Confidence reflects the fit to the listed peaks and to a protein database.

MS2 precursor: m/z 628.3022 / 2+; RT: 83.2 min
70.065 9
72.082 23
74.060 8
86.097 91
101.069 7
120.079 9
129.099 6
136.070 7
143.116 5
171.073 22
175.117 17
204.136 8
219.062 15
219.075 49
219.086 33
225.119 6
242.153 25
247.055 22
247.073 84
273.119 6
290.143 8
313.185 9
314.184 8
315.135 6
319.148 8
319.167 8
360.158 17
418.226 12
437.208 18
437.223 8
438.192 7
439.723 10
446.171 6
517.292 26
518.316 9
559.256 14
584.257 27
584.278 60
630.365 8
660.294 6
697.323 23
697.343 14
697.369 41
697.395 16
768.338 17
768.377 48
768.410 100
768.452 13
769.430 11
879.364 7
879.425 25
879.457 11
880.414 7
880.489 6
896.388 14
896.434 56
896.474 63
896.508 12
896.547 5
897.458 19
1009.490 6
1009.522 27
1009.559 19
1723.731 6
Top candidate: DMIQALFFDR
Confidence: very high, 99%
Modified residues: none | Formula: C57H86N14O16S | Bonds covered: 8 of 9 | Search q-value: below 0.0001 | Precursor neutral mass: 1254.590 Da
Fragment annotation: y1 at 175.12; y2 at 290.14; y3 at 437.21; y4 at 584.28; y5 at 697.37; y6 at 768.41; y7 at 896.47; y8 at 1009.56; b2 at 247.07; b3 at 360.16; b5 at 559.26; y2-NH3 at 273.12; y7-NH3 at 879.43; y7-H2O++ at 439.72; a2 at 219.08; int. IQ at 242.15; int. IQA at 313.19; immonium L/I at 86.10; immonium Q at 101.07; immonium F at 120.08

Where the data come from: Sample details: organism: Lactobacillus reuteri; strain: ATCC 23272; material: cell pellet; time: 60 h growth; medium: MRS broth, anaerobic. Digestion was done with trypsin. Mass spectrometer: TripleTOF 5600.